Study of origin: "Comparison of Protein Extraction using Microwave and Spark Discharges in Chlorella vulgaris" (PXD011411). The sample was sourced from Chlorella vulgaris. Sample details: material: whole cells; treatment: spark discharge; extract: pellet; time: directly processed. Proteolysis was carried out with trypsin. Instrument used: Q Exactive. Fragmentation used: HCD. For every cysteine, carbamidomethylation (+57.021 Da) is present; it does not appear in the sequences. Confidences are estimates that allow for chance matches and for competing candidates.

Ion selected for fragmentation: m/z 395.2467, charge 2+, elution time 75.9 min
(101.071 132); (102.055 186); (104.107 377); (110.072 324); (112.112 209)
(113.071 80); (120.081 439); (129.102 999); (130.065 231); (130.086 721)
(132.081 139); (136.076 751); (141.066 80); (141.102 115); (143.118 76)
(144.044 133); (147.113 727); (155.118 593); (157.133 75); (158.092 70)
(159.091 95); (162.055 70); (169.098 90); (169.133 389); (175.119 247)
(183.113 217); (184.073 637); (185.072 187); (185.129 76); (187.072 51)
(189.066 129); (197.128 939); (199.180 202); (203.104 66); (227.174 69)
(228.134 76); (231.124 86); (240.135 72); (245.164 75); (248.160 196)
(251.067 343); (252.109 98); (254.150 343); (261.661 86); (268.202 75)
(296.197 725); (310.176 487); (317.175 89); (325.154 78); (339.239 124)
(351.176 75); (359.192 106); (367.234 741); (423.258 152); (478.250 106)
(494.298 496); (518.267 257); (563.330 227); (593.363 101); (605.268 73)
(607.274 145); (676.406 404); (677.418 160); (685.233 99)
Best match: (+26.02)-LGVALYK - 75%; other - 25%
Neutral mass: 788.479 Da
Annotated peaks:
112.11: a1
129.10: y1-H2O
130.09: y1-NH3
136.08: immonium Y
147.11: y1
157.13: AL-CO internal
169.13: a2
185.13: AL internal
197.13: b2
228.13: GVA internal
268.20: a3
296.20: b3
310.18: y2
339.24: a4
367.23: b4
423.26: y3
494.30: y4
593.36: y5